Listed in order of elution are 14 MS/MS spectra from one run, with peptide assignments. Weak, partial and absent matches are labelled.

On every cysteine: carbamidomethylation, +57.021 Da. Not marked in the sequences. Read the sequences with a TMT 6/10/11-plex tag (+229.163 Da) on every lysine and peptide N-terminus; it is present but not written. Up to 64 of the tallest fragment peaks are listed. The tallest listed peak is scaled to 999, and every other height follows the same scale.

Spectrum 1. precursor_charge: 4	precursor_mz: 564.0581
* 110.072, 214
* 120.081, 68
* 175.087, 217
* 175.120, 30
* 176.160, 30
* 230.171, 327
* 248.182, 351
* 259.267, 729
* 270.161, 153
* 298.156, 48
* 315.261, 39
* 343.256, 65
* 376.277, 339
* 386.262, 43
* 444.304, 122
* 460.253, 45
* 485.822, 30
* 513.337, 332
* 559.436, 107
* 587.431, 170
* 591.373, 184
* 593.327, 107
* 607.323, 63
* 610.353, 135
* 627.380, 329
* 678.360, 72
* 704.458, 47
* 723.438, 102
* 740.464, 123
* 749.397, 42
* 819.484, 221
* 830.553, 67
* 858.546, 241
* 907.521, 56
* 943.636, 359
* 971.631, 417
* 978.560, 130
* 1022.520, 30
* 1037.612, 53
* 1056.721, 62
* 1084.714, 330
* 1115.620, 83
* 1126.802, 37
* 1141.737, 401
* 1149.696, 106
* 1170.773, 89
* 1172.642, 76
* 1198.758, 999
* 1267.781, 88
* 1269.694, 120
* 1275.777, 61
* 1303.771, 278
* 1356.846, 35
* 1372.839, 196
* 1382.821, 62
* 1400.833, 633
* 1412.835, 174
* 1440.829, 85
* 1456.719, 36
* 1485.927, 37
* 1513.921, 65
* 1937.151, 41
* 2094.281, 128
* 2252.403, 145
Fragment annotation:
tag ion 230.171
b5 819.484
imm(H) 110.072
b3 591.373
b2 444.304
imm(F) 120.081
b1 343.256
b4 704.458
a1 315.261
y1 175.120
y9-H2O 1022.520
Matches:
1) ITFLDTPGHAAFTTM(+15.99)RAR isolated at M+2 [50%]
2) ITFLDTP(+15.99)GHAAFTTMRAR isolated at M+2 [5%]
3) something else [45%]

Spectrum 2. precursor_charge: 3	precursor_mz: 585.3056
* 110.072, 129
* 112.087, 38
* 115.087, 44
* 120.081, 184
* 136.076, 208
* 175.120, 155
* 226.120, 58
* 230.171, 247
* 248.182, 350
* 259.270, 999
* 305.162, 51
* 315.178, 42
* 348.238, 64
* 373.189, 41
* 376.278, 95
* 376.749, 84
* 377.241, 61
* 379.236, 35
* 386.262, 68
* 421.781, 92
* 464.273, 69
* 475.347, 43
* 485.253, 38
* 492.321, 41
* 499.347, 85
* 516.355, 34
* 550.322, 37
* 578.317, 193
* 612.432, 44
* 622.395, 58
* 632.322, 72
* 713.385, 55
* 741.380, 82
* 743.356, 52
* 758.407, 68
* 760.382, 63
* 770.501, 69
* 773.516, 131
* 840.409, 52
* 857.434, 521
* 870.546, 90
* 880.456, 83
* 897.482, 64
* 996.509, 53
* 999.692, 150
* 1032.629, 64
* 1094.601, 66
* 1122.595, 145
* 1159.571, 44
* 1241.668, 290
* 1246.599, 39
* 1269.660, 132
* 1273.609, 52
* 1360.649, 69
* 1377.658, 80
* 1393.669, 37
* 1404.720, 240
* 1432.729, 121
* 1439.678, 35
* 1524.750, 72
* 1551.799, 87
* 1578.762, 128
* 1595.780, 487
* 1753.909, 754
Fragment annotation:
parent 1753.909
y6 857.434
a8 1241.668
tag ion 230.171
imm(Y) 136.076
b3 578.317
imm(F) 120.081
y1 175.120
b7 1122.595
b8 1269.660
b9 1432.729
b5-NH3 880.456
b4 741.380
y4 632.322
b2 464.273
y10-NH3 1360.649
a7 1094.601
b5 897.482
y5 760.382
b1 377.241
a4 713.385
y7-NH3 996.509
y9-NH3 1273.609
y6-NH3 840.409
y5-NH3 743.356
y2-NH3 305.162
y8-NH3 1159.571
internal PQF 373.189
imm(R-NH3) 112.087
y3 485.253
a3 550.322
Matches:
1) FSNYRPQFYFR [99%]

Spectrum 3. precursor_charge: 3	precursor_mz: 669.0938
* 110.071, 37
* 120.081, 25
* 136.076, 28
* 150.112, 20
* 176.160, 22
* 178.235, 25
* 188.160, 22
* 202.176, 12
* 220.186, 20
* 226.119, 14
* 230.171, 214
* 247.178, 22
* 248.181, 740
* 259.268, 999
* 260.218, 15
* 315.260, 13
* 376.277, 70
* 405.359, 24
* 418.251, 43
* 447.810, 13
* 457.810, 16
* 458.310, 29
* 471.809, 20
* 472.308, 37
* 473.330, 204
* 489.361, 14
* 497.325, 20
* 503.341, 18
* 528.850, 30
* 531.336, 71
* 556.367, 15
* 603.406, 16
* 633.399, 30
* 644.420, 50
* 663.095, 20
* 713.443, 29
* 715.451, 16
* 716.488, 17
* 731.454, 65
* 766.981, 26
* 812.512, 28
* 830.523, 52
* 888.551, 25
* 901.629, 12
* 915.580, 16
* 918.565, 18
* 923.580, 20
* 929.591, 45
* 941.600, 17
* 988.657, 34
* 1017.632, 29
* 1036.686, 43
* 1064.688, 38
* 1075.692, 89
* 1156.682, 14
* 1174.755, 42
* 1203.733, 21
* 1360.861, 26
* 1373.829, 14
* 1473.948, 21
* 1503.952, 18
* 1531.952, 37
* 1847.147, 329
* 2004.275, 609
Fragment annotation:
parent 2004.275
tag ion 230.171
y2 473.330
y6 1075.692
b3 531.336
y1 376.277
b5 731.454
b6 830.523
b4 644.420
b7 929.591
b2 418.251
y7 1174.755
b11 1531.952
y5 988.657
b5-H2O 713.443
b6-H2O 812.512
y9 1360.861
y10 1473.948
a11 1503.952
a3 503.341
b10-H2O 1156.682
y4 901.629
Matches:
1) STLLSVVSSAKPK isolated at M+1 [99%]

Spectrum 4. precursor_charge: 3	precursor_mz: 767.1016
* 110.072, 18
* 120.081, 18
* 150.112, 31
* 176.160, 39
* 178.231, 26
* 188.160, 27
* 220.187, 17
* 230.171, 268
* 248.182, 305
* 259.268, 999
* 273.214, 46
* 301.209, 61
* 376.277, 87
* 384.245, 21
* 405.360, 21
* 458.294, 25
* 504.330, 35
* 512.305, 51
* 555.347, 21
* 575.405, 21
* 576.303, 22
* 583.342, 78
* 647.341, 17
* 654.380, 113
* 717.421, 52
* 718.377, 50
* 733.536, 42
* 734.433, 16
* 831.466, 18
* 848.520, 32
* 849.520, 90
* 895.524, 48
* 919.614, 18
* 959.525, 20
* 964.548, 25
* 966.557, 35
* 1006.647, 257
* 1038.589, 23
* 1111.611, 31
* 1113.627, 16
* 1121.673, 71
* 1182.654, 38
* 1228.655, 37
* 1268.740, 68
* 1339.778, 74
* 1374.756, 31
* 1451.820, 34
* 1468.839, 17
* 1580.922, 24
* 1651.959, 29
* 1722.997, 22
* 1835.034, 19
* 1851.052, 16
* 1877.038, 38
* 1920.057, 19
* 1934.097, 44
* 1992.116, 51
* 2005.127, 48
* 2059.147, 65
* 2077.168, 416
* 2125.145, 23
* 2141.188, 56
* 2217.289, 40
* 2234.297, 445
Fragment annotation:
tag ion 230.171
y4 1006.647
b5-CH4SO 654.380
y1 376.277
b4-CH4SO 583.342
y7 1339.778
y5 1121.673
y6 1268.740
b1 301.209
b3-CH4SO 512.305
b5 718.377
b7-CH4SO 895.524
a1 273.214
y13-CH4SO 1934.097
y2 733.536
b10-CH4SO 1228.655
b8-CH4SO 966.557
y10 1651.959
y9 1580.922
y11 1722.997
b3 576.303
b2-CH4SO 384.245
b7 959.525
imm(F) 120.081
b6 831.466
y3 919.614
b4 647.341
b9-CH4SO 1113.627
y12 1851.052
Matches:
1) AM(+15.99)QAALQAFDSWKK isolated at M+1 [99%]

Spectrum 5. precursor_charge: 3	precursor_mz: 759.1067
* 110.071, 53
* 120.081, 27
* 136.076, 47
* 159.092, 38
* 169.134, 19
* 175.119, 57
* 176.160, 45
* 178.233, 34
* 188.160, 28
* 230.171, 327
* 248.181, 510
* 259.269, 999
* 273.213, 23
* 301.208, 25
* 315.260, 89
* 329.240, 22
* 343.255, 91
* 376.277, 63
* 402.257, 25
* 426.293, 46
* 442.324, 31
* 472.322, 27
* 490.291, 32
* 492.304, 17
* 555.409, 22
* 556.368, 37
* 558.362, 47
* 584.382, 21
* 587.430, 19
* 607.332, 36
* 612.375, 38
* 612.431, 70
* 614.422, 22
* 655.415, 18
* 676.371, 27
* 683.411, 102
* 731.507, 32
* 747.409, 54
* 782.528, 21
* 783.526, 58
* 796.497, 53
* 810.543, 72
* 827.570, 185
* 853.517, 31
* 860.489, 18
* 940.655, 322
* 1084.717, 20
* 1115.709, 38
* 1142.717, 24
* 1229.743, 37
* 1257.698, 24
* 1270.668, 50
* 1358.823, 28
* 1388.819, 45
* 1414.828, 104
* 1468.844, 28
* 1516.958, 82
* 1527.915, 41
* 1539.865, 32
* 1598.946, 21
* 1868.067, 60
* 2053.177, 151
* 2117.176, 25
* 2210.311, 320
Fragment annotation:
tag ion 230.171
y6 940.655
y5 827.570
y11 1414.828
b4-CH4SO 683.411
b1 343.255
a1 315.260
y5-NH3 810.543
y15-CH4SO 1868.067
y1 175.119
b4 747.409
b5-CH4SO 796.497
b10-CH4SO 1270.668
b2-CH4SO 426.293
y12 1527.915
imm(W) 159.092
b3-CH4SO 612.375
y9 1229.743
b2 490.291
b6-CH4SO 853.517
b3 676.371
y8 1142.717
y3-NH3 614.422
y13 1598.946
b5 860.489
Matches:
1) LM(+15.99)WALGQSSDLPVVKR isolated at M+1 [99%]

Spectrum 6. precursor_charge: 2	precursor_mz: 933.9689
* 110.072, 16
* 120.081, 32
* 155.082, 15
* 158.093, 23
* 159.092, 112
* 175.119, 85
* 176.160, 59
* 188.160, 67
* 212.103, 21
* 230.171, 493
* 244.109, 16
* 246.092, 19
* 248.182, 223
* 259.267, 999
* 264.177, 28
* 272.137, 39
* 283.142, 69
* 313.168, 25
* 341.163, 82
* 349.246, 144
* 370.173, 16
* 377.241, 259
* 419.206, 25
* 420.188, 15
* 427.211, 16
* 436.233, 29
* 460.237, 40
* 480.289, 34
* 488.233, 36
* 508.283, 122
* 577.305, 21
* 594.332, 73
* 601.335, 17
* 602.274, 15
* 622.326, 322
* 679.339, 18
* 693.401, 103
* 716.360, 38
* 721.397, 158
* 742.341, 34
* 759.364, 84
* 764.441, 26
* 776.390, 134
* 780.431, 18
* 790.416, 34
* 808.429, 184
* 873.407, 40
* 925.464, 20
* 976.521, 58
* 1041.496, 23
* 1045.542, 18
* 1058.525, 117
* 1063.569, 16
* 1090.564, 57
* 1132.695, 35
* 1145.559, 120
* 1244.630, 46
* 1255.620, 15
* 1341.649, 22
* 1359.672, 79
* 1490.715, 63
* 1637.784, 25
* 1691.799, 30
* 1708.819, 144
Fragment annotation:
tag ion 230.171
b3 622.326
b1 377.241
b5 808.429
b4 721.397
a1 349.246
y6 776.390
b2 508.283
y10 1145.559
y9 1058.525
imm(W) 159.092
a4 693.401
y1 175.119
y6-NH3 759.364
internal PGW 341.163
a3 594.332
internal PAN 283.142
b7 976.521
b8 1090.564
b10 1244.630
y7-NH3 873.407
y2-NH3 272.137
internal PGWF 488.233
b5-H2O 790.416
a2 480.289
imm(F) 120.081
y3 436.233
y3-NH3 419.206
y9-NH3 1041.496
y1-NH3 158.093
y12-NH3 1341.649
internal NP 212.103
internal MN 246.092
a5 780.431
y5 679.339
internal GW 244.109
internal SPAN 370.173
internal PGWFN 602.274
internal PG 155.082
Matches:
1) FMNVSPANPGWFNR isolated at M+1 [99%]

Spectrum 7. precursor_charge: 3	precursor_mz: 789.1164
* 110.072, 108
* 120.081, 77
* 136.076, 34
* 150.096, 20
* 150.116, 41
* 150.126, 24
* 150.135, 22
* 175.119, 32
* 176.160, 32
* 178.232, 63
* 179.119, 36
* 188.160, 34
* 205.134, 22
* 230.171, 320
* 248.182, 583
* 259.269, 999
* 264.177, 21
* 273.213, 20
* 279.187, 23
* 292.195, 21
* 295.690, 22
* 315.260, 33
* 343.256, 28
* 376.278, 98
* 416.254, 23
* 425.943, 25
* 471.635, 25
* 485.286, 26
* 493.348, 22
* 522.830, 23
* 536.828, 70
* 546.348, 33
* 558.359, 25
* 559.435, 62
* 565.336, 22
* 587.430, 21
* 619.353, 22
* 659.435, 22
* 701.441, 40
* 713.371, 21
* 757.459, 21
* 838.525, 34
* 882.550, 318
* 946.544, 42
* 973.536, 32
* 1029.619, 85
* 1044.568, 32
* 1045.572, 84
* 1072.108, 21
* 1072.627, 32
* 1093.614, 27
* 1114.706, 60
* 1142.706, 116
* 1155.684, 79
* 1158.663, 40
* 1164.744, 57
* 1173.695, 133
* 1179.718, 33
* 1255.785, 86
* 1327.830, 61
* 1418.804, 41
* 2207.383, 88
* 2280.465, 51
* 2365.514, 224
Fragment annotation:
tag ion 230.171
b4-CH4SO 882.550
b6-CH4SO 1142.706
b7-CH4SO 1255.785
b5-CH4SO 1029.619
y9 M+1 1045.572
imm(F) 120.081
a1 559.435
b4 946.544
y8 973.536
y9 1044.568
y1 175.119
b5 1093.614
y4 485.286
b1 587.430
y6 713.371
Matches:
1) KM(+15.99)PDFLIAFLNNPVNR isolated at M+2 [85%]
2) something else [15%]

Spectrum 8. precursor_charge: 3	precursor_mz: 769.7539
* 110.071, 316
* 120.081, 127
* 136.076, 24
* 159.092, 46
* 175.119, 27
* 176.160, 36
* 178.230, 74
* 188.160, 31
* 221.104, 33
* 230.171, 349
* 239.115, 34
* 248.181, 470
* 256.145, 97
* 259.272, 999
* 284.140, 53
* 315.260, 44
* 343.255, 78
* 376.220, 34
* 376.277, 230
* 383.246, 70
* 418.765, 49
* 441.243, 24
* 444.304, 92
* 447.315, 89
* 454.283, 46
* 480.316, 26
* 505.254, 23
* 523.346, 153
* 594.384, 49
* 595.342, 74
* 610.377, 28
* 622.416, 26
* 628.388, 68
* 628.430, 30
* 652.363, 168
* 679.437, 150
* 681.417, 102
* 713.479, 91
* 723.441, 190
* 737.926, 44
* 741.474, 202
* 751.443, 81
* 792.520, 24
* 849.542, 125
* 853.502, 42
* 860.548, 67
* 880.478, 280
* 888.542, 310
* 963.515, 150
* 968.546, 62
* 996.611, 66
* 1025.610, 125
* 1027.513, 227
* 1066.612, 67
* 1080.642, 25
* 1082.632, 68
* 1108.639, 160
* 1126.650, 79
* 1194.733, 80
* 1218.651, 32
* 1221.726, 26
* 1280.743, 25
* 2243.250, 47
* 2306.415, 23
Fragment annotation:
tag ion 230.171
imm(H) 110.071
b6 880.478
y1 376.277
b7 1027.513
b4 652.363
y2 523.346
y4 679.437
b7-CH4SO 963.515
imm(F) 120.081
y6 849.542
b1 343.255
b3 595.342
y7 996.611
imm(W) 159.092
a1 315.260
b5^2 376.220
b2 480.316
y3 622.416
y5 792.520
b7-H2O^2 505.254
Matches:
1) LHN(+0.98)GVEM(+15.99)PWFGLGVFK isolated at M+1 [90%]

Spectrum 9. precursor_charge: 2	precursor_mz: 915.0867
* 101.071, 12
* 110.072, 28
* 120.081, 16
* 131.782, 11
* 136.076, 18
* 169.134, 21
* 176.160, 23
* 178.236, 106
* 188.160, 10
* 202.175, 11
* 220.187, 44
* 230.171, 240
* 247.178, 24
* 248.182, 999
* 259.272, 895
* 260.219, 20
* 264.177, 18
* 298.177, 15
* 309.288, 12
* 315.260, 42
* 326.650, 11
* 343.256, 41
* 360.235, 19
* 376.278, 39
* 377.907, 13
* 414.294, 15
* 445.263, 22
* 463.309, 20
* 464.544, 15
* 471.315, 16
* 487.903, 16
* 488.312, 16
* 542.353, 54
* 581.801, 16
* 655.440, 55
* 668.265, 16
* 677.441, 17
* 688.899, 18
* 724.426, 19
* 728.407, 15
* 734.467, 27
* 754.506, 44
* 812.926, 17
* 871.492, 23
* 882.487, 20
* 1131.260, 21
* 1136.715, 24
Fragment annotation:
tag ion 230.171
b5 655.440
b4 542.353
b6 754.506
a1 315.260
b1 343.256
y1 376.278
y5 734.467
y2 463.309
y4 677.441
b3 471.315
b2 414.294
Matches:
1) IAGALVLNIGTLSK isolated at M+1 [90%]

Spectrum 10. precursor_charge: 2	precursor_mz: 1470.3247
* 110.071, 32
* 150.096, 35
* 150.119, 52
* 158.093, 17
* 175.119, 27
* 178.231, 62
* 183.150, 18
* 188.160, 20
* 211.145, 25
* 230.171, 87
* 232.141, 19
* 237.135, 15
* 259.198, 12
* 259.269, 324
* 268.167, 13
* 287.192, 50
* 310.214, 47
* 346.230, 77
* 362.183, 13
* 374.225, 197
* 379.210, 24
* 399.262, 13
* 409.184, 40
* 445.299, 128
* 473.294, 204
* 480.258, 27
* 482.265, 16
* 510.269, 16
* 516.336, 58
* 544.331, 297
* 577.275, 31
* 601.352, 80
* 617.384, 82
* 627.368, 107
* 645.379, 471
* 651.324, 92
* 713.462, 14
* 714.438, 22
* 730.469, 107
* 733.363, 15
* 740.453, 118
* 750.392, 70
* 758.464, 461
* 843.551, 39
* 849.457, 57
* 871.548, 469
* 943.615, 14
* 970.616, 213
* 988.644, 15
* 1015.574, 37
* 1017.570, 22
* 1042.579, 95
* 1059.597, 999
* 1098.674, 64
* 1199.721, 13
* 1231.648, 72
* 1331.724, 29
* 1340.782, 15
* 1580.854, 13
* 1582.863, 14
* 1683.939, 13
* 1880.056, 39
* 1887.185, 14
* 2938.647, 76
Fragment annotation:
y10 1059.597
b5 645.379
b7 871.548
b6 758.464
b4 544.331
b8 970.616
b3 473.294
b2 374.225
a3 445.299
b6-H2O 740.453
b5-H2O 627.368
a6 730.469
y10-NH3 1042.579
y6 651.324
tag ion 230.171
a5 617.384
a2 346.230
y12 1231.648
y7 750.392
b9 1098.674
a4 516.336
y8 849.457
b1 287.192
internal PIV 310.214
internal HVGD 409.184
a7 843.551
imm(H) 110.071
y5-NH3 577.275
y1 175.119
y4 480.258
internal PI 211.145
y3 379.210
y2 232.141
internal PI-CO 183.150
y1-NH3 158.093
y7-NH3 733.363
internal HV 237.135
y15 1580.854
b10 1199.721
internal ATLL 399.262
y3-NH3 362.183
a1 259.198
Matches:
1) GSVATLLVQTGTLHVGDPIVVGNTFGR isolated at M+2 [99%]

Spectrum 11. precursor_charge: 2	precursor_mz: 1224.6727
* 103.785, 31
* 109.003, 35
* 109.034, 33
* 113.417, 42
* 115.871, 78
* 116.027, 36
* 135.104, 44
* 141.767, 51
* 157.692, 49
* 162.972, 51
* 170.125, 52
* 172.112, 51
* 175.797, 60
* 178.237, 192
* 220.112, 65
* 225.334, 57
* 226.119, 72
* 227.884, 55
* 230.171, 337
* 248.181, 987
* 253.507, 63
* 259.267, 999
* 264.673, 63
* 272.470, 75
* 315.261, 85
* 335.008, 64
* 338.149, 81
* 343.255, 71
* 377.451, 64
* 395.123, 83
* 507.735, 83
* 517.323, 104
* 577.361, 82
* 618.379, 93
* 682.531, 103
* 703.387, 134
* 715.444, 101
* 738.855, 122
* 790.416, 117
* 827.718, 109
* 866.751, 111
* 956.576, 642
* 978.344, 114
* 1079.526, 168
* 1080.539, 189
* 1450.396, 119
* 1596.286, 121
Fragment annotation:
y7 956.576
tag ion 230.171
b9 M+1 1080.539
b9 1079.526
b5 703.387
b6 790.416
b3 517.323
y4 618.379
a1 315.261
b1 343.255
Matches:
1) ISSADSMASLWIPQLGGQK isolated at M+1 [90%]

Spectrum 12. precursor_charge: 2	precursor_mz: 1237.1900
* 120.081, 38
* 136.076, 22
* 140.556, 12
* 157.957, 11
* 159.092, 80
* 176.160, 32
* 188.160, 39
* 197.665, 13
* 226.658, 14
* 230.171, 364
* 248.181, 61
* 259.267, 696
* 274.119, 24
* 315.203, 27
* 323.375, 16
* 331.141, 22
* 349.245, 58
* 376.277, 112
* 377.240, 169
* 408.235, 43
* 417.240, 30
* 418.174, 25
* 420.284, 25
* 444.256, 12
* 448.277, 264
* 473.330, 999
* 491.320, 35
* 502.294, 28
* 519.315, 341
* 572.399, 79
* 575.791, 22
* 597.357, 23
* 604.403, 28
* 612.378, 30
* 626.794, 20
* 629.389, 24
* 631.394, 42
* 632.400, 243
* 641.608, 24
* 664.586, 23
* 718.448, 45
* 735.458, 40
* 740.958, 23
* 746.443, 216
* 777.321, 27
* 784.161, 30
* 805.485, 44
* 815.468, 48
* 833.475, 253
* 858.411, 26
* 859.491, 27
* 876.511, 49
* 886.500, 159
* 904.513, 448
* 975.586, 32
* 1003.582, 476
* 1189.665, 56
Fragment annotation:
y2 473.330
b8 1003.582
b7 904.513
tag ion 230.171
b3 519.315
b2 448.277
b6 833.475
b4 632.400
b5 746.443
b1 377.240
b7-H2O 886.500
y1 376.277
imm(W) 159.092
y3 572.399
a1 349.245
b9 1189.665
a7 876.511
b6-H2O 815.468
a5 718.448
a6 805.485
y4 735.458
imm(F) 120.081
a3 491.320
a8 975.586
a4 604.403
a2 420.284
internal WS 274.119
internal WSG 331.141
imm(Y) 136.076
Matches:
1) FAALNSAVWSGGSFIYVPK isolated at M+1 [99%]

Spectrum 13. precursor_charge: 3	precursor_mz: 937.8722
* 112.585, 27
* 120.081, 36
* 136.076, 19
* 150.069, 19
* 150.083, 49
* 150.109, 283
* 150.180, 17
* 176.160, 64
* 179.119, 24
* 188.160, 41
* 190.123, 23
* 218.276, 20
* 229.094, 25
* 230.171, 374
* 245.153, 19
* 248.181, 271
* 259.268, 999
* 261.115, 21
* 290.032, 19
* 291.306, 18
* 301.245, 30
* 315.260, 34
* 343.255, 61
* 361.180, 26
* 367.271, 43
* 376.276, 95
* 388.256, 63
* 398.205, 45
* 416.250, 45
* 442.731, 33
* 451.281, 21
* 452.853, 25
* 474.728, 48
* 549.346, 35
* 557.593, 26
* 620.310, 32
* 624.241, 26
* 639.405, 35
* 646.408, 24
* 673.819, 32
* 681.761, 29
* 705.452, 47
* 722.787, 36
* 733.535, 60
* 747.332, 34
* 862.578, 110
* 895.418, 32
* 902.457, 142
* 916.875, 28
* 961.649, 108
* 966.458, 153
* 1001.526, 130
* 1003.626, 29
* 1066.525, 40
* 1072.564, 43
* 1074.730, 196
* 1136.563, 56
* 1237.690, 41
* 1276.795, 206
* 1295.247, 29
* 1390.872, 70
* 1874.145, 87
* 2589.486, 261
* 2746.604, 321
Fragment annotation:
tag ion 230.171
y7 1276.795
y5 1074.730
b7 966.458
b7-CH4SO 902.457
b8-CH4SO 1001.526
y3 862.578
y4 961.649
y1 376.276
a1 388.256
y2 733.535
b9 1136.563
b1 416.250
b9-CH4SO 1072.564
y2^2 367.271
b6 895.418
b3 620.310
Matches:
1) WGM(+15.99)TSSAVAATLLSDLVEKK isolated at M+1 [99%]

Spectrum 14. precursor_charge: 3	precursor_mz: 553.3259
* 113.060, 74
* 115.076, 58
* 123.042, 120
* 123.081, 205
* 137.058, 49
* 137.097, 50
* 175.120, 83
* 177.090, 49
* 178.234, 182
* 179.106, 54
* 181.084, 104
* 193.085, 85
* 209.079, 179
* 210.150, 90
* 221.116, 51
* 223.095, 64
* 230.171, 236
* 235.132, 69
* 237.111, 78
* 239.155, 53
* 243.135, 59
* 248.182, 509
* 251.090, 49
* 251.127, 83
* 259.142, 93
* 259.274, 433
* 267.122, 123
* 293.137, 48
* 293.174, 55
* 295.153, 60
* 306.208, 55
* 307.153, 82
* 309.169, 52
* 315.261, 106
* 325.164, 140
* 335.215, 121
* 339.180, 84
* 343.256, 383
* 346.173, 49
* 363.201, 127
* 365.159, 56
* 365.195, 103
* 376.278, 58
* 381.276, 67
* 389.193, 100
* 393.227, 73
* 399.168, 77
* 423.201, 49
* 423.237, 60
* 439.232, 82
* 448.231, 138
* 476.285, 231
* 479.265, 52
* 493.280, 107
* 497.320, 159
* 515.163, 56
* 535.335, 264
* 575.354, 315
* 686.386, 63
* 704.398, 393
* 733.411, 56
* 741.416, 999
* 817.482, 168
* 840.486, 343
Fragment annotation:
b4 741.416
y6 704.398
b1 343.256
b5 840.486
y5 575.354
tag ion 230.171
y4 476.285
y7 817.482
y3 363.201
a1 315.261
y2-NH3 259.142
y1 175.120
internal PWD 399.168
y6-H2O 686.386
y3-NH3 346.173
Matches:
1) IPWDVLEVISTR isolated at M+1 [99%]

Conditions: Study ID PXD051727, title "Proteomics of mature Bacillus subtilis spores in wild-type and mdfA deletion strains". Organism: Bacillus subtilis PY79. Recorded for this sample: strain: PY79; material: mature spores; extract: high pH reversed-phase peptide fraction; fraction: 8. Protease for the digest: trypsin. MS instrument: Orbitrap Fusion.